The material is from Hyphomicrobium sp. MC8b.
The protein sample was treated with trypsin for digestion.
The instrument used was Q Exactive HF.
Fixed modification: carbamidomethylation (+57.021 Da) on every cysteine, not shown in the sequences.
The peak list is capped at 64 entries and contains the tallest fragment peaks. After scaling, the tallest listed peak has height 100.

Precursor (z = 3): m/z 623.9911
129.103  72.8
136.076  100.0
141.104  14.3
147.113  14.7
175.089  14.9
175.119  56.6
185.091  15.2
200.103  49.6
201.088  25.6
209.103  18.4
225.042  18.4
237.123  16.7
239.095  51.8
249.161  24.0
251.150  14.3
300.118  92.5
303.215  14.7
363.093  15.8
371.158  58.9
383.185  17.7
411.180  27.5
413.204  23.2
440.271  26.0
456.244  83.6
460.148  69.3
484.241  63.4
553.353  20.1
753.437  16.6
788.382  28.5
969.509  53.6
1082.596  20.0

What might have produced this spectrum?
{"MAAHITYLSEEALHRK": "near certain, 99%"}

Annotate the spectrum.
y1-H2O 129.103, immonium Y 136.076, y1 147.113, a2 175.089, y2 303.215, a4 383.185, b4 411.180, y3 440.271, y4 553.353, y6 753.437, b7 788.382, y8 969.509, y9 1082.596

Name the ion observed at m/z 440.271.
That peak, m/z 440.271, is y3: the last 3 residues (HRK), charge 1+.

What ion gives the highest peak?
m/z 136.076 is due to immonium Y, that is, the immonium ion of tyrosine.

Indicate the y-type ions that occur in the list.
y1, y2, y3, y4, y6, y8 and y9.